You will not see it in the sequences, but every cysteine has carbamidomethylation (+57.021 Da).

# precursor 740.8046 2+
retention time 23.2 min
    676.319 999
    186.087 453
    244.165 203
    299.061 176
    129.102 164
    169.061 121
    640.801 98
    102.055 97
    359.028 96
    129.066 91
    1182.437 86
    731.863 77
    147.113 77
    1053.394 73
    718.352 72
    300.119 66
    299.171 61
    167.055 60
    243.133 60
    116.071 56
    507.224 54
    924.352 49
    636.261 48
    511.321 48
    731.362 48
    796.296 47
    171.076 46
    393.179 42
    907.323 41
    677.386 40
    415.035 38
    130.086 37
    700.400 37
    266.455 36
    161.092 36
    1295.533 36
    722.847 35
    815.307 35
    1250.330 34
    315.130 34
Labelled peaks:
b2 186.087
y1-H2O 129.102
b2-NH3 169.061
imm(E) 102.055
y9 1182.437
y1 147.113
y8 1053.394
b3 299.171
y4 507.224
y7 924.352
y5 636.261
y6 796.296
y3 393.179
y7-NH3 907.323
y1-NH3 130.086
y10 1295.533
Sequences that fit:
- GQIEEQCENMDK (firm)
Formula: C57H93N17O25S2; Calculated monoisotopic mass: 1479.5970 Da; Error: -1.6 ppm; Share of listed intensity explained: 37%; Cleavages seen: 9 of 11; From protein: Pre-mRNA-processing factor 6 (PRPF6, A0A671WGW6); Position in protein: 744-755; Species: Sparus aurata; Residues the ladder does not order: G1-Q2, M10-D11

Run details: Derived from Sparus aurata. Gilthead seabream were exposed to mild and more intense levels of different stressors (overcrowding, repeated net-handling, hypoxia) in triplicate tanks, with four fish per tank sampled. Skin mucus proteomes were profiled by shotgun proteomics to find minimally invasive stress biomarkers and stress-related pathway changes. The digest was prepared with trypsin. What were the spectra measured on? Q Exactive.